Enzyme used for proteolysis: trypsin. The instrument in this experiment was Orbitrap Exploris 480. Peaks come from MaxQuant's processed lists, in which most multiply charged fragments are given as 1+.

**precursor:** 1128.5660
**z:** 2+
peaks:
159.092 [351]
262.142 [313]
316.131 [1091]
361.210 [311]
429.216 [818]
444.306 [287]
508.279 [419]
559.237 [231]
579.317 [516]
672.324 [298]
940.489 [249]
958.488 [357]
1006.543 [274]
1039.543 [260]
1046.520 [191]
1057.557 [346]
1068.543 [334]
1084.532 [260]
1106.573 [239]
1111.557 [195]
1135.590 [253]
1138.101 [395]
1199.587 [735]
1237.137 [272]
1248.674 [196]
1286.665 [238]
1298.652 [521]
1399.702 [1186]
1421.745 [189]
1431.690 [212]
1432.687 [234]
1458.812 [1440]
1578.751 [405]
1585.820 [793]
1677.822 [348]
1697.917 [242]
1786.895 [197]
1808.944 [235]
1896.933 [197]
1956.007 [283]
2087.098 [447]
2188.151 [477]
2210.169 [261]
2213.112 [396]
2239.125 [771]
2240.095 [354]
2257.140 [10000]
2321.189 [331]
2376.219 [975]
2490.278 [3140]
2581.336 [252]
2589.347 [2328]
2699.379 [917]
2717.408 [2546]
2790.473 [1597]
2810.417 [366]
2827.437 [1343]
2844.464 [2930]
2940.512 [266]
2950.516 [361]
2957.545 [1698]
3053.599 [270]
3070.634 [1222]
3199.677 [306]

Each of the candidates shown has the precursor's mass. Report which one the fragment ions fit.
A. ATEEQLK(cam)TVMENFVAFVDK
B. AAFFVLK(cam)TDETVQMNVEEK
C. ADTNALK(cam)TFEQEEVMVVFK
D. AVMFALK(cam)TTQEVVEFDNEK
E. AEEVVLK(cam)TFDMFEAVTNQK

Choice A (ATEEQLK(cam)TVMENFVAFVDK). b and y ions matched: 16 for A, 0 for B, 0 for C, 0 for D and 0 for E.

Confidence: 90%
Assigned peaks: y2 (262.142), y3 (361.210), y4 (508.279), y5 (579.317), y9 (1068.543), y10 (1199.587), y11 (1298.652), y12 (1399.702), y14 (1697.917), b5 (559.237), b6 (672.324), b8 (958.488), b9 (1057.557), b12 (1431.690), b13 (1578.751), b14 (1677.822), y15-NH3 (1808.944), y18-NH3++ (1084.532), b9-H2O (1039.543), b18-H2O++ (1046.520), b12 isotope (1432.687)